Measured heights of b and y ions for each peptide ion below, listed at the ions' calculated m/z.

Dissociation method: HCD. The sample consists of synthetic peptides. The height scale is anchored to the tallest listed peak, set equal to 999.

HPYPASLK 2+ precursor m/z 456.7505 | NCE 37
147.113 999 y1
235.119 462 b2
347.229 210 y3
515.319 811 y5
566.272 155 b5
678.382 200 y6
775.435 264 y7

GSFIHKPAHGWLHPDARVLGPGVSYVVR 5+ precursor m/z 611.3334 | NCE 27
145.061 95 b2
175.119 99 y1
268.663 94 y4^2+
274.187 165 y2
292.129 160 b3
312.179 199 y5^2+
373.256 645 y3
405.213 56 b4
438.751 59 y8^2+
467.261 32 y9^2+
488.262 116 b9^2+
490.258 105 b13^3+
516.772 42 b10^2+
528.967 809 y15^3+
536.319 512 y4
542.272 113 b5
574.653 72 y16^3+
623.351 999 y5
666.354 270 b12^2+
670.367 152 b6
686.907 162 y13^2+
693.381 177 y19^3+
707.382 60 b19^3+
726.389 174 b20^3+
734.883 530 b13^2+
744.420 123 y14^2+
758.740 124 b21^3+
767.420 106 b7
777.747 799 b22^3+
779.441 128 y7
792.946 475 y15^2+
795.098 216 y22^3+
810.770 272 b23^3+
839.780 161 b24^3+

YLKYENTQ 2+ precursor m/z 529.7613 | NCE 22
147.076 673 y1
248.124 310 y2
277.155 578 b2
362.167 131 y3
405.250 102 b3
406.203 28 b6^2+
456.727 239 b7^2+
491.210 44 y4
568.313 70 b4
654.273 177 y5
697.356 179 b5
782.368 999 y6
811.398 262 b6
895.452 243 y7
912.446 646 b7

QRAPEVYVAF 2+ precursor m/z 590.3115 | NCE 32
166.086 366 y1
237.123 276 y2
285.167 14 b2
291.653 11 b5^2+
336.192 16 y3
341.188 78 b6^2+
356.204 23 b3
422.719 219 b7^2+
472.253 57 b8^2+
507.772 17 b9^2+
582.299 169 b5
681.368 651 b6
844.431 999 b7
943.500 320 b8
1014.537 105 b9

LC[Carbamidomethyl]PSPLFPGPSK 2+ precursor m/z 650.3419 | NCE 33
147.113 401 y1
234.145 62 y2
274.122 694 b2
331.198 59 y3
388.219 55 y4
421.742 268 y8^2+
465.258 43 y9^2+
485.272 999 y5
513.785 146 y10^2+
593.800 79 y11^2+
632.340 248 y6
668.344 53 b6
842.477 414 y8
929.509 107 y9
1026.562 646 y10

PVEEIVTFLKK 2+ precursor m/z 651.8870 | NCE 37
147.113 234 y1
197.128 999 b2
275.208 441 y2
326.171 521 b3
388.292 244 y3
455.214 692 b4
535.360 258 y4
568.298 253 b5
636.408 445 y5
667.366 100 b6
735.476 418 y6
768.414 66 b7
848.560 269 y7
915.482 12 b8
977.603 322 y8
1106.646 759 y9
1205.714 285 y10